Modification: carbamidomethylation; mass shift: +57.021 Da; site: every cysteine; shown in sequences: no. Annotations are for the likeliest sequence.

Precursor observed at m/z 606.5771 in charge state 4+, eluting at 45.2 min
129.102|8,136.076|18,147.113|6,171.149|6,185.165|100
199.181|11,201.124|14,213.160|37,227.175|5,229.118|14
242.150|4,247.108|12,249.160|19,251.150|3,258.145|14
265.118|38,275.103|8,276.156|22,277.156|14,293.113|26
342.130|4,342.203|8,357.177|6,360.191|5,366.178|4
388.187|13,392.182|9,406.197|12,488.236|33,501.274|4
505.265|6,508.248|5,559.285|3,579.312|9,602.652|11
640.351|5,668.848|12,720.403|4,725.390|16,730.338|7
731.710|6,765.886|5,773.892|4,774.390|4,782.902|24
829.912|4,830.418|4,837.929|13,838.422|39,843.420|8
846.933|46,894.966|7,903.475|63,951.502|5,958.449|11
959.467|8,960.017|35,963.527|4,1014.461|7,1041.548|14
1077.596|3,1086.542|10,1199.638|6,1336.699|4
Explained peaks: 129.102 -> y1-H2O, 136.076 -> Imm-Y, 147.113 -> y1, 185.165 -> a2, 199.181 -> LI-CO internal, 201.124 -> VE-CO internal, 213.160 -> b2, 227.175 -> LI internal, 229.118 -> VE internal, 242.150 -> IQ internal, 249.160 -> YL-CO internal, 251.150 -> LH internal, 258.145 -> y2-H2O, 265.118 -> EY-CO internal, 275.103 -> EY-H2O internal, 276.156 -> y2, 277.156 -> YL internal, 293.113 -> EY internal, 342.130 -> PDE internal, 342.203 -> b3, 357.177 -> IQD internal, 366.178 -> DLH internal, 388.187 -> EYL-H2O internal, 392.182 -> VEY internal, 406.197 -> EYL internal, 488.236 -> y4, 505.265 -> b4, 602.652 -> y15^3, 640.351 -> y16^3, 668.848 -> y11^2, 725.390 -> y12^2, 730.338 -> y6, 773.892 -> y13-H2O^2, 774.390 -> y13-NH3^2, 782.902 -> y13^2, 837.929 -> y14-H2O^2, 838.422 -> y14-NH3^2, 843.420 -> y7, 846.933 -> y14^2, 894.966 -> y15-NH3^2, 903.475 -> y15^2, 951.502 -> y16-NH3^2, 958.449 -> y8, 960.017 -> y16^2, 1041.548 -> y17^2, 1086.542 -> y9, 1199.638 -> y10, 1336.699 -> y11
Ranked matches:
* IVEYLIQDLHLKDLNQPDEK (secure)
Mods: none
Elemental formula: C109H175N27O35
Calculated monoisotopic mass: 2422.2744 Da
Precursor neutral mass: 2422.279 Da

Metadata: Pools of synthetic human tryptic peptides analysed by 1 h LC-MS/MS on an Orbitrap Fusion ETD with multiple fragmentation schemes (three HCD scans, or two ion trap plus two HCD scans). Conditions of this sample: run type: standard. The method of fragmentation was HCD. Source: synthetic peptides.